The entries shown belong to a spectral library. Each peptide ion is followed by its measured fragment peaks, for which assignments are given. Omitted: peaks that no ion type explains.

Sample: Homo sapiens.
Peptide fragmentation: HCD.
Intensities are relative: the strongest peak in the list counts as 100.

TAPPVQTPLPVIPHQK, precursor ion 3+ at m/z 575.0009
110.072	5 (immonium H)
129.103	7 (y_1-H2O+)
130.087	3 (y_1-NH3+)
145.097	21 (a_2+)
147.113	6 (y_1+)
169.134	20 (int PV-CO)
173.093	12 (b_2+)
197.128	27 (int PV)
235.119	32 (int PH)
255.144	4 (y_4++)
257.160	4 (y_2-H2O+)
258.146	4 (y_2-NH3+)
266.125	3 (int HQ)
275.171	14 (y_2+)
294.182	12 (int PPV)
310.211	3 (int LPV)
363.180	4 (int PHQ)
409.747	31 (y_7++)
412.232	13 (y_3+)
422.239	15 (int PPVQ)
509.283	100 (y_4+)
523.288	65 (int PPVQT)
622.365	22 (y_5+)
721.436	6 (y_6+)
775.957	18 (y_14++)
818.487	61 (y_7+)
931.567	5 (y_8+)
Match confidence: 99%

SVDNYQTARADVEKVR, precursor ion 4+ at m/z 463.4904
102.055	8 (immonium E)
136.076	34 (immonium Y)
159.113	100 (a_2+)
173.092	4 (int TA)
175.119	23 (y_1+)
187.107	13 (b_2+)
202.082	5 (int DN-CO)
230.077	18 (int DN)
240.134	9 (int EK-H2O)
258.144	5 (int EK)
402.281	8 (y_3+)
522.303	8 (y_9++)
531.326	6 (y_4+)
572.825	37 (y_10++)
627.847	5 (y_11-H2O++)
628.342	21 (y_11-NH3++)
630.397	9 (y_5+)
636.854	31 (y_11++)
718.385	23 (y_12++)
745.419	4 (y_6+)
775.404	6 (y_13++)
816.464	4 (y_7+)
Match confidence: 99%